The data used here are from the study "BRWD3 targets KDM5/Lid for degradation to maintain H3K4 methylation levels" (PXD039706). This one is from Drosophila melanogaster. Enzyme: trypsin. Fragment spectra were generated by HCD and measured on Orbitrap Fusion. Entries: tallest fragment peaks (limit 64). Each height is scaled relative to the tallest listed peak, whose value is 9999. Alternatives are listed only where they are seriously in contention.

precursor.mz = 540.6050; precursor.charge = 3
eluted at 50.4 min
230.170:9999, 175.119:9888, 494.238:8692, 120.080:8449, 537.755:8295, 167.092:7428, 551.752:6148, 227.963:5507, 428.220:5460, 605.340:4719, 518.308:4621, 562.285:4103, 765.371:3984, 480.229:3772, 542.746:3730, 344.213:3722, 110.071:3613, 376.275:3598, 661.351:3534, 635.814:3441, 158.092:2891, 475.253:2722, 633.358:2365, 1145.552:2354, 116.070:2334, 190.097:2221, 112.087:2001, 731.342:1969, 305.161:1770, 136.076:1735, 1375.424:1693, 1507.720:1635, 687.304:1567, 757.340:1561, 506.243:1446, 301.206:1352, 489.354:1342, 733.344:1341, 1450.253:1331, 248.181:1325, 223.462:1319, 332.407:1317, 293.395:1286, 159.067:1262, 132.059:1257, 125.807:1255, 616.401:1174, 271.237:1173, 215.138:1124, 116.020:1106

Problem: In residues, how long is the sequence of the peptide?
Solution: It has 11 residues.

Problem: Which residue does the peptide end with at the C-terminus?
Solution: R, arginine.

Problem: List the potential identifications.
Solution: [TMT6plex]-NMSVH[Carbamidomethyl]C[Carbamidomethyl]SPVFR (prob. 90%)

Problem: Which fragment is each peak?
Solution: 110.07 = Imm-H, 112.09 = Imm-R-NH3, 120.08 = Imm-F, 158.09 = y1-NH3, 175.12 = y1, 230.17 = tag ion, 305.16 = y2-NH3, 344.21 = b1, 428.22 = b5 2+, 475.25 = b2, 480.23 = y7 2+, 518.31 = y4, 542.75 = b7-H2O 2+, 551.75 = b7 2+, 562.29 = b3, 605.34 = y5, 633.36 = a4, 661.35 = b4, 765.37 = y6, 1145.55 = y9